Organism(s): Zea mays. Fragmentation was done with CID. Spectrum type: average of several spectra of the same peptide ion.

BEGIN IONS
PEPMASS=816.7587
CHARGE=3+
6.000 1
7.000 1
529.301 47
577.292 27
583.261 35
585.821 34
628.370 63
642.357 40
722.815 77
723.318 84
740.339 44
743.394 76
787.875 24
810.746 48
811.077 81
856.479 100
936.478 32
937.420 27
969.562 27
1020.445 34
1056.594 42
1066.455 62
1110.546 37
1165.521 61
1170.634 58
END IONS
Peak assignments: {"529.301": "y4+", "628.370": "y5+", "743.394": "y6+", "856.479": "y7+", "969.562": "y8+", "1056.594": "y9+", "1170.634": "y10+", "585.821": "y10++", "642.357": "y11++", "936.478": "y17++", "577.292": "b5+", "937.420": "b9+", "1066.455": "b10+", "1165.521": "b11+", "583.261": "b11++", "740.339": "b14++", "787.875": "b15-H2O++", "810.746": "precursor-H2O+++", "811.077": "precursor-NH3+++"}
Candidates: {"KTAEFSSADEVINSLLDVRPEK": "99%"}